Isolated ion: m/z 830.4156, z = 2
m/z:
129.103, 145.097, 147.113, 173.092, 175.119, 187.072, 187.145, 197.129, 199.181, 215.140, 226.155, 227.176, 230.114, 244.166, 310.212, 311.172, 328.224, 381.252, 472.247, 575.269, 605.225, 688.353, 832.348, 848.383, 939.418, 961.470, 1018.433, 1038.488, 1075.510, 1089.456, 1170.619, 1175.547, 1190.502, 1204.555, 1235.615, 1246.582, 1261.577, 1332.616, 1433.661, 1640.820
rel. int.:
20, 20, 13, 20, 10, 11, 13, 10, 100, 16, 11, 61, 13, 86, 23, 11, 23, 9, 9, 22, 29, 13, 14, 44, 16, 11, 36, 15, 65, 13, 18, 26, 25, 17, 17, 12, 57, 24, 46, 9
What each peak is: y1 +K 147.113 | y2 +P 244.166 | y5 +TDD 575.269 | y6 +L 688.353 | y7 +C[Carbamidomethyl] 848.383 | y8 +I 961.470 | y10 +GG 1075.510 | y11 +E 1204.555 | y12 +G 1261.577 | y13 +A 1332.616 | y14 +T 1433.661 | b2 +II 227.176 | b3 +T 328.224 | y1-H2O 129.103 | y2-H2O 226.155 | b3-H2O 310.212 | b4-H2O 381.252 | a2 199.181 | int TA-CO 145.097 | int TA 173.092 | int GE 187.072 | int IT-CO 187.145 | int IT-H2O 197.129 | int IT 215.140 | int TAG 230.114
Suggested sequence: IITAGEGGIC[Carbamidomethyl]LTDDPK (99%)
Mods: carbamidomethylation on C10
Formula: C70H118N18O26S
Calculated monoisotopic mass: 1658.8185 Da
Precursor mass error: -1.1 ppm
Intensity explained: 74%
From protein: dTDP-3-amino-3,6-dideoxy-alpha-D-galactopyranose transaminase (fdtB1, A0ABY3YU53)
Location: 177-192
Protein's organism: Streptomyces rimosus
Neutral mass: 1658.817 Da

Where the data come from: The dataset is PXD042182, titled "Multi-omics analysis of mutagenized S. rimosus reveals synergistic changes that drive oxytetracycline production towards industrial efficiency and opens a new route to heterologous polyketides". The sample was sourced from Streptomyces rimosus subsp. rimosus. Sample conditions: material: cells. Digestion of the proteins employed trypsin. Mass spectrometer used: Q Exactive HF. Fragment peaks have been charge-reduced to 1+ wherever their charge could be determined.